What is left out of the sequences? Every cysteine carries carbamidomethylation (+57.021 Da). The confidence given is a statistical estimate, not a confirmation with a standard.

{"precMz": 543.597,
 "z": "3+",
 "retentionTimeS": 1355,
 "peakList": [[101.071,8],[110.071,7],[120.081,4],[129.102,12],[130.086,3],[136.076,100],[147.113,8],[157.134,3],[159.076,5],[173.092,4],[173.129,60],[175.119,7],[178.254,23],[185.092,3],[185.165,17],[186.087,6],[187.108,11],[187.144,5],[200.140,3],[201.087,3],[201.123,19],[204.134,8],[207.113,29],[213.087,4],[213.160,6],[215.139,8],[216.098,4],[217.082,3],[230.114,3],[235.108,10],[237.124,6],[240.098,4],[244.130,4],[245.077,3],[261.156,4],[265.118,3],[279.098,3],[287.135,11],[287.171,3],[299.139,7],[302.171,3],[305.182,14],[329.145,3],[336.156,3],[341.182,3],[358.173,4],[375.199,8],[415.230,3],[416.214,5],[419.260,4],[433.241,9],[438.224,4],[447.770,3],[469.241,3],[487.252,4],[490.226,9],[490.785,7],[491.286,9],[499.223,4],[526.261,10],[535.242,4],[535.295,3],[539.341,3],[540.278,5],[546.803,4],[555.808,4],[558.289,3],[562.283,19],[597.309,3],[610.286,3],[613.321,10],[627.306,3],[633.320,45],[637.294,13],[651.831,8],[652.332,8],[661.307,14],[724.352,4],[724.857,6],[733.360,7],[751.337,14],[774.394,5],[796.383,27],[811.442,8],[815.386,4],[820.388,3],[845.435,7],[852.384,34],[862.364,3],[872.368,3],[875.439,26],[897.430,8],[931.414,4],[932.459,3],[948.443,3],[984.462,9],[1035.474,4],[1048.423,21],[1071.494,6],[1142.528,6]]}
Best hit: SLTGQASSTYAEQTGK
Probability: 0.99
PTMs: none
Monoisotopic mass: 1627.7689 Da
Bond coverage: 13 of 15
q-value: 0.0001
Protein's organism: Homo sapiens
Order not fixed by the main ion series: S1-L2, G4-Q5
Annotation: 101.071 (immonium Q), 129.102 (y_1-H2O), 130.086 (y_1-NH3), 136.076 (immonium Y), 147.113 (y_1), 159.076 (int TG), 173.092 (int AE-CO), 173.129 (a_2), 186.087 (int GQ), 187.108 (y_2-NH3), 187.144 (int LT-CO), 201.087 (int AE), 201.123 (b_2), 204.134 (y_2), 207.113 (int YA-CO), 215.139 (int LT), 230.114 (int QT), 235.108 (int YA), 237.124 (int TY-CO), 265.118 (int TY), 287.135 (int TGQ), 287.171 (y_3-H2O), 302.171 (b_3), 305.182 (y_3), 329.145 (int AEQ), 336.156 (int TYA), 341.182 (b_4-H2O), 358.173 (int TGQA), 415.230 (y_4-H2O), 416.214 (y_4-NH3), 433.241 (y_4), 469.241 (b_5-H2O), 487.252 (b_5), 540.278 (b_6-H2O), 558.289 (b_6), 562.283 (y_5), 627.306 (b_7-H2O), 633.320 (y_6), 796.383 (y_7), 815.386 (b_9-H2O), 897.430 (y_8), 984.462 (y_9), 1071.494 (y_10), 1142.528 (y_11)

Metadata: The sample derives from Homo sapiens. The protein sample was treated with trypsin for digestion. Fragmentation was carried out by HCD, with Orbitrap Fusion Lumos as the instrument.